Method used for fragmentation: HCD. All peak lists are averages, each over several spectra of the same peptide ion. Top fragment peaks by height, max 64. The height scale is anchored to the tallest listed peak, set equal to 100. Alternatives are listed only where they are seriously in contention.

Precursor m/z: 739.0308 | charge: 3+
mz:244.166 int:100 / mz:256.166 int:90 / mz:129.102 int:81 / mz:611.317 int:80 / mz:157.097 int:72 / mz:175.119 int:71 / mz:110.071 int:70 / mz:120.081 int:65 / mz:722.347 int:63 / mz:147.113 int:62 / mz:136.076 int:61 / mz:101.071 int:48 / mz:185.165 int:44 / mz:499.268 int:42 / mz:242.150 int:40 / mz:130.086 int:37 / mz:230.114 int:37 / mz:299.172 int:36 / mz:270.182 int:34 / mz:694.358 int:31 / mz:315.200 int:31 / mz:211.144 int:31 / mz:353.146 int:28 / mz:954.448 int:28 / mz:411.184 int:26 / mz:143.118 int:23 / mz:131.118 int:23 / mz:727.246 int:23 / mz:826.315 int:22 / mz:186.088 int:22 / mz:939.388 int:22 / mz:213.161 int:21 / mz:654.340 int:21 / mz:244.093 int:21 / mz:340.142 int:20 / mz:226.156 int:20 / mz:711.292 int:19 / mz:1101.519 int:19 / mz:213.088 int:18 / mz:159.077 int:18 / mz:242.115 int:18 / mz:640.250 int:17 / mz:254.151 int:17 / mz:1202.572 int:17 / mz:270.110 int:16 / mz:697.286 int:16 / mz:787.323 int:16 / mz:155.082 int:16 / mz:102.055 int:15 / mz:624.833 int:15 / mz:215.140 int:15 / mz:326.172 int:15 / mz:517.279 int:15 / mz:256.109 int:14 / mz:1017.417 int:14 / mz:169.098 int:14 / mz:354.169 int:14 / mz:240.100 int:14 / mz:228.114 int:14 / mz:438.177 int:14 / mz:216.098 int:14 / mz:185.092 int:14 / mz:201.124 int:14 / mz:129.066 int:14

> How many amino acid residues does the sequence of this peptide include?
20 residues in total.

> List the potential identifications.
* VGVLQGTTQETFGNEHW[Oxidation]APK - very strong

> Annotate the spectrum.
y2: 244.166
b3: 256.166
a2: 129.102
b2: 157.097
imm. H: 110.071
imm. F: 120.081
y1: 147.113
imm. Q: 101.071
y4-H2O: 499.268
y1-NH3: 130.086
int. LQG: 299.172
int. GVL: 270.182
y3: 315.200
y8: 954.448
int. HW[Oxidation]A: 411.184
y5: 654.340
y2-H2O: 226.156
y9: 1101.519
y10: 1202.572
imm. E: 102.055
y4: 517.279
int. GNEH: 438.177

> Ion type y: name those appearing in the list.
y1, y2, y3, y4, y5, y8, y9 and y10.

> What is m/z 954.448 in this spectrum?
What appears at m/z 954.448 is y8, namely the last 8 residues (GNEHWAPK), charge 1+.

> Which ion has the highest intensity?
The ion y2 accounts for m/z 244.166: the last 2 residues (PK), charge 1+.